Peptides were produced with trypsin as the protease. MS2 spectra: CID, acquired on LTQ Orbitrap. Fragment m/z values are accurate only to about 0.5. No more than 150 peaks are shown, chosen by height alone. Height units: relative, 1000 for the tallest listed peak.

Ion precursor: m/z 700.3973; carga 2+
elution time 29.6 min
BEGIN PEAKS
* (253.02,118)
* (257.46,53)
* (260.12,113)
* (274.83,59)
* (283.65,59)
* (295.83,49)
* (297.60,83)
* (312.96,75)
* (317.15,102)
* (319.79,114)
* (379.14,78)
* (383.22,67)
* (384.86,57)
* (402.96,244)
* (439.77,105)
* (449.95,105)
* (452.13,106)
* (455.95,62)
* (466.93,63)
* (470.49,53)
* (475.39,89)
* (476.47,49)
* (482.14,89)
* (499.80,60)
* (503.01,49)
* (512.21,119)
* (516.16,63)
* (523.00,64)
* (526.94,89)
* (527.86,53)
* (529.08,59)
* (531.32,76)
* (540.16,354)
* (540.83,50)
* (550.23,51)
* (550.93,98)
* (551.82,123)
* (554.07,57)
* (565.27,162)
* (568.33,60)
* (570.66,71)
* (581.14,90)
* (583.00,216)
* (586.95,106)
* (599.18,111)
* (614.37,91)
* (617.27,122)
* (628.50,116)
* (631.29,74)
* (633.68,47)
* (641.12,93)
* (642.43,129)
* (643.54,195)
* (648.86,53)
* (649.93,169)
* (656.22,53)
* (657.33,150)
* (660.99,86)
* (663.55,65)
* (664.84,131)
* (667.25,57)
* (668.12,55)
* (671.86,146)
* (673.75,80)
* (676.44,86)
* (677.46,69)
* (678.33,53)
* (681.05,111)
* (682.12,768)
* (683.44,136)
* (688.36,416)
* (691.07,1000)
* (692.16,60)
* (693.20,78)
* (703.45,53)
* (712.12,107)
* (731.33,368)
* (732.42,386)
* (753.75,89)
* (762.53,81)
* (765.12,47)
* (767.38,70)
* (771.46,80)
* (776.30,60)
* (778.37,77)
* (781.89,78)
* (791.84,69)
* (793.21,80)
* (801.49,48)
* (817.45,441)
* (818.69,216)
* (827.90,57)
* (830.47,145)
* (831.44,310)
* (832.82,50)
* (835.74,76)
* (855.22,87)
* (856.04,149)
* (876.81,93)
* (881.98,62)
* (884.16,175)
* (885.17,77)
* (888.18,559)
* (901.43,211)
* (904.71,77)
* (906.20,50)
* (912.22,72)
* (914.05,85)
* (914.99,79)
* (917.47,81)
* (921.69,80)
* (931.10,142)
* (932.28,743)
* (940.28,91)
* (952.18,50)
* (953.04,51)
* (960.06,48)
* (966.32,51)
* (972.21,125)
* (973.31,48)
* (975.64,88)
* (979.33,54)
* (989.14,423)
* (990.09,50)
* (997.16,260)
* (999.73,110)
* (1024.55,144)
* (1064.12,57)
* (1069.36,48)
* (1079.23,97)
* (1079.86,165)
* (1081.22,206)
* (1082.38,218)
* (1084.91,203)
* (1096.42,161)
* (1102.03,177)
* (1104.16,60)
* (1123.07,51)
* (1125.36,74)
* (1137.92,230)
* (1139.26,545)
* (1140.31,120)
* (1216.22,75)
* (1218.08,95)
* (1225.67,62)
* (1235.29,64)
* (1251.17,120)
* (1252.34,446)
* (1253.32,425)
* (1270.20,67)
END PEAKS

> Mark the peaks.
{"274.83": "y2", "402.96": "y3", "516.16": "y4", "688.36": "y6", "817.45": "y7", "888.18": "y8", "989.14": "y9", "643.54": "y12(2+)", "512.21": "b5", "583.00": "b6", "712.12": "b7", "884.16": "b9", "997.16": "b10", "1125.36": "b11", "972.21": "y9-NH3", "979.33": "b10-H2O", "691.07": "prec-H2O(2+)", "885.17": "b9 isotope", "973.31": "y9-NH3 isotope", "990.09": "y9 isotope"}

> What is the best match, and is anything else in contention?
LAILTAEGDIQQK, probability 0.99

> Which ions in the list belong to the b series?
b5, b6, b7, b9, b10 and b11.

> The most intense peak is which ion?
m/z 691.07 is assigned as prec-H2O(2+), that is, the whole peptide after loss of water.

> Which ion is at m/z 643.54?
m/z 643.54 is y12(2+): the last 12 residues (AILTAEGDIQQK), charge 2+.